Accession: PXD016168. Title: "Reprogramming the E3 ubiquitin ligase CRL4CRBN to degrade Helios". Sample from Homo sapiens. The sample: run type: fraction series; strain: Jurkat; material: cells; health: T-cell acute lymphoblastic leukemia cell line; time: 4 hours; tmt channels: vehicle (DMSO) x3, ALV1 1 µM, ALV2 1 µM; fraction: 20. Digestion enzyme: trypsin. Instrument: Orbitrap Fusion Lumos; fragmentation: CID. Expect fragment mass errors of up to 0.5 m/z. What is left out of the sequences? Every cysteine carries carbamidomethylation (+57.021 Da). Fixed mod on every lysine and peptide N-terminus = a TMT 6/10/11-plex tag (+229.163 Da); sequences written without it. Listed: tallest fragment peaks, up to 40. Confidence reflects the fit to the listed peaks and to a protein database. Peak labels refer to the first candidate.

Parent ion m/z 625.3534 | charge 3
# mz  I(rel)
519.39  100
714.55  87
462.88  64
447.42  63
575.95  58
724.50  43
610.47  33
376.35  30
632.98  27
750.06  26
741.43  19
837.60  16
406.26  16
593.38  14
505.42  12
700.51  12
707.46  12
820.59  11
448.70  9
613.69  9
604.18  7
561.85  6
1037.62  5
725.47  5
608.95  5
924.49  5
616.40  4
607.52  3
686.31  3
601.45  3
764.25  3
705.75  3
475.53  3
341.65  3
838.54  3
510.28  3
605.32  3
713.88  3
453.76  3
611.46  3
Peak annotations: {"376.35": "y1 +K", "447.42": "y2 +A", "610.47": "y3 +Y", "724.50": "y4 +N", "837.60": "y5 +L", "341.65": "b4(2+)", "406.26": "b5(2+) +Q[+0.9840]", "924.49": "b6 +L", "462.88": "b6(2+)", "1037.62": "b7 +L", "519.39": "b7(2+)", "575.95": "b8(2+) +L", "632.98": "b9(2+) +N", "714.55": "b10(2+) +Y", "750.06": "b11(2+) +A", "593.38": "y3-17", "707.46": "y4-17", "820.59": "y5-17", "453.76": "b6-18(2+)", "611.46": "y3 iso1", "725.47": "y4 iso1", "838.54": "y5 iso1"}
First choice: AEHDQ[+0.9840]LLLNYAK (prob. 0.95)
Molecular formula: C79[13C]8H138N18[15N]2O25
Error: +1.7 ppm
Backbone bonds with an ion: 8 of 11
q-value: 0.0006
From protein: Lamin-B1 (LMNB1, P20700)
Taxon: Homo sapiens
Measured neutral mass: 1873.038 Da